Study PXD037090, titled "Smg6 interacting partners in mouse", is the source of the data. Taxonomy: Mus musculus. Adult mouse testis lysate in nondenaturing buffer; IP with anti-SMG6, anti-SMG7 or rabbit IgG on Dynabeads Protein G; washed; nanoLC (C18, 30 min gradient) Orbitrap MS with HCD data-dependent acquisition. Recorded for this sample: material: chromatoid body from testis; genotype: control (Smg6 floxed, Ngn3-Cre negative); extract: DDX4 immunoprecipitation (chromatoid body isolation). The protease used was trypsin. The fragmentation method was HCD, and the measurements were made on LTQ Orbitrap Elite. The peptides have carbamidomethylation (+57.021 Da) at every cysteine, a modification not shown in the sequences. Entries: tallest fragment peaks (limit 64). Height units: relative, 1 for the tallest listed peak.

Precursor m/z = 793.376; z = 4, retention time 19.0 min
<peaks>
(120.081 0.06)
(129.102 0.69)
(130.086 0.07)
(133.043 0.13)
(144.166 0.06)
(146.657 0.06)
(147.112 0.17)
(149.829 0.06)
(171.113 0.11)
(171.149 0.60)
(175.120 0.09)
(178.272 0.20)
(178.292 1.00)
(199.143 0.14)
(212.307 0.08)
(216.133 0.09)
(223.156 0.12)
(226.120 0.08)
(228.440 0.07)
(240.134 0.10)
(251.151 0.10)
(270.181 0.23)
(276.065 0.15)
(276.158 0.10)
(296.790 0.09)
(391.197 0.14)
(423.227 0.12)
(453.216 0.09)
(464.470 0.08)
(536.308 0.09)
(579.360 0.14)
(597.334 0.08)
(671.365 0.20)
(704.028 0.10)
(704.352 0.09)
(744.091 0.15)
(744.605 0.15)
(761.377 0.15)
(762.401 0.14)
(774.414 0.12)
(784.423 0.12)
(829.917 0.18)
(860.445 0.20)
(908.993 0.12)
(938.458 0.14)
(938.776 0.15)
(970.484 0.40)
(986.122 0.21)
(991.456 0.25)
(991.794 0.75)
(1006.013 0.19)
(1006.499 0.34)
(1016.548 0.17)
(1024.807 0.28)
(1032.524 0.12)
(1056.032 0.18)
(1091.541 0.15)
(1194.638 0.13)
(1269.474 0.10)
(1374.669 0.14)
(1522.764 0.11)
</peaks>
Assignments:
120.081 → F immonium
129.102 → y1-H2O
130.086 → y1-NH3
133.043 → C(cam) immonium
147.112 → y1
171.149 → a2
199.143 → b2
276.158 → y2
761.377 → y13^2
829.917 → y14^2
991.456 → y26^3
991.794 → y26^3 M+1
1016.548 → y9
1091.541 → y19^2
1374.669 → y12
Possible sequences:
- VVCDENGSKGYGFVHFETQEAAERAIEK | 90%
Mods: only the fixed ones; Formula: C137H208N38O47S; Calculated mass: 3169.4775 Da; Protein match: Polyadenylate-binding protein 1 (Pabpc1, P29341); Protein positions: 130-157; Species: Mus musculus; Observed mass: 3169.475 Da